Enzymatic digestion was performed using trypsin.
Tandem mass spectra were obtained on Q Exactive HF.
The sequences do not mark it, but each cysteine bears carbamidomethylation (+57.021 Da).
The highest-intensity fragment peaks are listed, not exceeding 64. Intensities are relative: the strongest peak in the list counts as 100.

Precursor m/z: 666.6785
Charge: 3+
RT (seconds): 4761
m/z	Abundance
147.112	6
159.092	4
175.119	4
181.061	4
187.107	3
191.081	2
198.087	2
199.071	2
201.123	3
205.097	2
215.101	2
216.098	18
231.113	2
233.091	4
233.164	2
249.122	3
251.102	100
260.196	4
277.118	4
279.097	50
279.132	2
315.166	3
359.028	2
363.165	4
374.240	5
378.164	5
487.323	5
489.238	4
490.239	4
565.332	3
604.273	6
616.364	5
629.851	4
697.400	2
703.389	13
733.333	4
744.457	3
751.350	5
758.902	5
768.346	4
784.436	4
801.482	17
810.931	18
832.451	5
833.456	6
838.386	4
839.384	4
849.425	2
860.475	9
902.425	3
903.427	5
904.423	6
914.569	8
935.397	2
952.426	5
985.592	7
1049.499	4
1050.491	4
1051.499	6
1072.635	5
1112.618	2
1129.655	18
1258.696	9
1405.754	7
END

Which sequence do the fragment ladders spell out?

The precursor at m/z 666.6785, charge 3+, has a neutral mass of 1997.014 Da.

y series (read from the C-terminus; start 19.018, water plus a proton):
y1 147.112: +128.094 = K
y2 260.196: +113.084 = L/I
y3 374.240: +114.044 = N
y4 487.323: +113.083 = L/I
y5 616.364: +129.041 = tentatively E
y6 744.457: +128.093 = K
y7 801.482: +57.025 = G
y8 914.569: +113.087 = L/I
y9 985.592: +71.023 = A
y10 1072.635: +87.043 = S
y11 1129.655: +57.020 = G
y12 1258.696: +129.041 = E
y13 1405.754: +147.058 = F
Whole peptide (MH+) minus the last y ion: 592.27 = a gap (residues unknown)

b fragments, read from the N-terminus, starting with one proton (1.007):
b2 279.097: +278.090 = tentatively D + Y, or F + M, or M + M(+15.99), order unknown
b3 378.164: +99.067 = V

Across the two ladders, b 378.164 to the complement of y 1405.754: 215.11 = tentatively K + S, or N + T, or Q + S, order unknown

Reading, N- to C-terminus: [gap 278.090]V[gap 215.11]FEGSALGK[gap 129.041]LNLK (unresolved stretches are given as masses). Any L could be I.

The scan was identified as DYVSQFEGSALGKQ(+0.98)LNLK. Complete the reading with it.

278.090 Da is DY, whose residues add up to 278.090.
215.11 Da is SQ, whose residues add up to 215.091.
129.041 Da is Q(+0.98), whose residues add up to 129.043.
Its calculated mass is 1997.011 Da, and the precursor gives 1997.014.

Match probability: 0.99
Fragment annotation: 147.112 y1; 187.107 internal-VS; 198.087 internal-SQ-H2O; 216.098 internal-SQ; 249.122 internal-FE-CO; 251.102 a2; 260.196 y2; 277.118 internal-FE; 279.097 b2; 315.166 internal-VSQ; 363.165 internal-SQF; 374.240 y3; 378.164 b3; 487.323 y4; 565.332 y11++; 616.364 y5; 629.851 y12++; 703.389 y13++; 744.457 y6; 758.902 y14-NH3++; 801.482 y7; 810.931 y15++; 860.475 y16++; 914.569 y8; 985.592 y9; 1072.635 y10; 1112.618 y11-NH3; 1129.655 y11; 1258.696 y12; 1405.754 y13